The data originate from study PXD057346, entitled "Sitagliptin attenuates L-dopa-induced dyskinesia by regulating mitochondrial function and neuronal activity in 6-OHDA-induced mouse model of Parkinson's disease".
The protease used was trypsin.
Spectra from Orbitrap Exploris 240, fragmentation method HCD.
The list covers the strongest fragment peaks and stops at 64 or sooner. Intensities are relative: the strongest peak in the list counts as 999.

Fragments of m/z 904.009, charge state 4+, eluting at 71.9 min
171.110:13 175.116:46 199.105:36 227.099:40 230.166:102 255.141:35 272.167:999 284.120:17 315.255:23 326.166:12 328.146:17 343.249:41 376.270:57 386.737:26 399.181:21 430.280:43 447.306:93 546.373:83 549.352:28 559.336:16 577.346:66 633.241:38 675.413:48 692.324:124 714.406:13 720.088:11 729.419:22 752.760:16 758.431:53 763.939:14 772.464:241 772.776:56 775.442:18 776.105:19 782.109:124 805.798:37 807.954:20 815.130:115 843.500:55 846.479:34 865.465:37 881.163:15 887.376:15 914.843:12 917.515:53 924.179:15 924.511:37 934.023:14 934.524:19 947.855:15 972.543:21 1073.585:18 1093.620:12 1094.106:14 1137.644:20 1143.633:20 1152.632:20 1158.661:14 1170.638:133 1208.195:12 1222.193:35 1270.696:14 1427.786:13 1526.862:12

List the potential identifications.
1. [TMT6plex]-ISFPTAAPQK[TMT6plex]DDK[TMT6plex]VSAVPTEAPEVAK[TMT6plex], 0.99

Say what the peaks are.
376.270 → y1
447.306 → y2
546.373 → y3
675.413 → y4
772.464 → y5
386.737 → y5++
843.500 → y6
972.543 → y7
1073.585 → y8
1170.638 → y9
343.249 → b1
430.280 → b2
577.346 → b3
775.442 → b5
846.479 → b6
917.515 → b7
807.954 → b11++
865.465 → b12++
1093.620 → b14++
729.419 → b14+++
758.431 → b15+++
782.109 → b16+++
1222.193 → b17++
815.130 → b17+++
881.163 → b19+++
924.179 → b20+++
947.855 → b21+++
1152.632 → y9-H2O
559.336 → b3-H2O
315.255 → a1
549.352 → a3
171.110 → internal AV
199.105 → internal PT
227.099 → internal PE
326.166 → internal PEV
328.146 → internal PTE
399.181 → internal PTEA
230.166 → cleaved tag
924.511 → b20+++ isotope